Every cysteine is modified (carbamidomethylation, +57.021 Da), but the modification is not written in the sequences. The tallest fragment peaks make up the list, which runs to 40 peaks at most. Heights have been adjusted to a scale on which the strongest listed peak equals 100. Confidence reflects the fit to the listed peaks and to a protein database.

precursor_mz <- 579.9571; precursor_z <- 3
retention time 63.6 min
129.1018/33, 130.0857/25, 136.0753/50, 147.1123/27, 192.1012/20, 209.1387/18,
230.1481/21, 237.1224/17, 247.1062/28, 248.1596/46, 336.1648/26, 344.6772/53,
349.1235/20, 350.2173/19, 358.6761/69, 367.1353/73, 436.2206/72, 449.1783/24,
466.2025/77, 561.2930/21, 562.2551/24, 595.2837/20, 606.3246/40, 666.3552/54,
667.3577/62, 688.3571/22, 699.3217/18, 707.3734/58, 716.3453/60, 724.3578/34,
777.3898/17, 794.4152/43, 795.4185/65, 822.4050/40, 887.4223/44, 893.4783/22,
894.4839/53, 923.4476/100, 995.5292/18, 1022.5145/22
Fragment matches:
y1 +K 147.11
y2 +T 248.16
y4 +GM 436.22
y6 +GI 606.32
y7 +T 707.37
y8 +D 822.41
y9 +T 923.45
y10 +V 1022.51
b3 +DNH 367.14
b4 +V 466.20
b6 +LH 716.35
b6++ 358.68
b11++ 595.28
y1-H2O 129.10
y1-NH3 130.09
y2-H2O 230.15
b3-H2O 349.12
b4-NH3 449.18
b5-NH3 562.26
b6-NH3 699.32
internal HVL 350.22
Suggested sequence: DNHVLHVTDTGIGMTK
Chance of being right: 99%
Modifications: none | Formula: C73H120N22O25S | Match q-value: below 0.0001 | Protein: HSP90B (MEDL_30204, A0A8S3S5L7) | Residues: 143-158 | Species: Mytilus edulis | Measured neutral mass: 1736.849 Da | Order not fixed by the main ion series: D1-H3, L5-H6, G13-M14

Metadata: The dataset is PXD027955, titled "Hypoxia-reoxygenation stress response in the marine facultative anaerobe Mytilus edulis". organism=Mytilus edulis. Experimental condition: material: digestive gland mitochondria; extract: phosphoprotein enrichment; treatment: normoxic control. Digestion enzyme: trypsin. The experiment used Q Exactive as its mass spectrometer.